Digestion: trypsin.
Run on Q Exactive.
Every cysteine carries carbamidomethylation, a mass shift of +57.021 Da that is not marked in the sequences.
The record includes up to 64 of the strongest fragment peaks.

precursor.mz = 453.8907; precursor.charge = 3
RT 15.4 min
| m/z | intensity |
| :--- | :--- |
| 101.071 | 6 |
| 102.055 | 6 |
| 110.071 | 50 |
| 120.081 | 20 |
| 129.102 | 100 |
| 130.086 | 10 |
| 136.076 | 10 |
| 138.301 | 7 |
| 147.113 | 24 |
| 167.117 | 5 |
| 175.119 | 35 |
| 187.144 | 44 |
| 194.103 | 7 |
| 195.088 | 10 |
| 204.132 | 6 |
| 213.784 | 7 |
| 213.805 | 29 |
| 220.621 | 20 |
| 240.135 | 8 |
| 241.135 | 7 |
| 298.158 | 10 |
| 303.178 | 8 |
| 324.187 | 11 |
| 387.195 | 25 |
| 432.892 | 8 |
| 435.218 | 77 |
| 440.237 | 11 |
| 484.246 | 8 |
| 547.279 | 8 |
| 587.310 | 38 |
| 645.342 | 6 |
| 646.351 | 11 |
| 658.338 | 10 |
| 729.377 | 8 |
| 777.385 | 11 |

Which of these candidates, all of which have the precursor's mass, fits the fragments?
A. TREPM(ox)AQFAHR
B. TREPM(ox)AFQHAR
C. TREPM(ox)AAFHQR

C. b and y ions with a match: 6 for A, 6 for B and 10 for C.

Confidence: 99%
Explained peaks: 101.071: Imm-Q | 102.055: Imm-E | 110.071: Imm-H | 120.081: Imm-F | 175.119: y1 | 194.103: b3^2+ | 220.621: y3^2+ | 303.178: y2 | 387.195: b3 | 440.237: y3 | 484.246: b4 | 587.310: y4 | 658.338: y5 | 729.377: y6